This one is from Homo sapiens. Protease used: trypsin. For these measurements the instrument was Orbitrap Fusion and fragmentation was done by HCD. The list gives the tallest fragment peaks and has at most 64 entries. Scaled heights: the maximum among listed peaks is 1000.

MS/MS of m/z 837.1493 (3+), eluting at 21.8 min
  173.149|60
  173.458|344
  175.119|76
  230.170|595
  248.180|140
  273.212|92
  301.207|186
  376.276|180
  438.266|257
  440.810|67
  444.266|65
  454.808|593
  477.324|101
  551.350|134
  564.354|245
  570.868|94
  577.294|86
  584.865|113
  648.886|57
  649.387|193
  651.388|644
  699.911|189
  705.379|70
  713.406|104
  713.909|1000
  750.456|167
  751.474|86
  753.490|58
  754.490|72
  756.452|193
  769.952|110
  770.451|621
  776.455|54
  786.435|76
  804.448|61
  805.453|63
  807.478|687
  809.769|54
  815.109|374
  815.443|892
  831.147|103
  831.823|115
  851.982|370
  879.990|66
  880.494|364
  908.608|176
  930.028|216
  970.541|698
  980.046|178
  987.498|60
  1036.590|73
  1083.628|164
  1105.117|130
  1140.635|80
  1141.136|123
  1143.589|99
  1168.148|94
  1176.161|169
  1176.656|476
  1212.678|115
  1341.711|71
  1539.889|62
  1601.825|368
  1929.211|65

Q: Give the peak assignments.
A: y1 +K[TMT6plex] 376.28, y2 +T 477.32, y3 +S 564.35, y4 +S 651.39, y5 +V 750.46, y6 +G 807.48, y7 +Y 970.54, y8 +I 1083.63, y9 +E 1212.68, y10 +E 1341.71, y12 +PY 1601.83, y13++ +K[TMT6plex] 980.05, y14++ +L 1036.59, y15++ +H 1105.12, b1 +[TMT6plex]-A 301.21, b2 +H 438.27, b3 +L 551.35, b4 +K[TMT6plex] 908.61, b4++ 454.81, b6++ +PY 584.87, b7++ +E 649.39, b8++ +E 713.91, b9 +I 1539.89, b9++ 770.45, b10++ +Y 851.98, b11++ +G 880.49, b12++ +V 930.03, a1 273.21, precursor-H2O+++ 831.15, intact tag 230.17

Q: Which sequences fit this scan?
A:
#1 [TMT6plex]-AHLK[TMT6plex]PYEEIYGVSSTK[TMT6plex], probability 0.99

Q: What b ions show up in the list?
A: b1, b2, b3, b4, b6, b7, b8, b9, b10, b11 and b12.

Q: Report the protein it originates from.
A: Sperm-associated microtubule inner protein 5 (SPMIP5, Q8WW14), residues 147 to 162.

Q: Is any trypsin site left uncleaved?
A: It has none.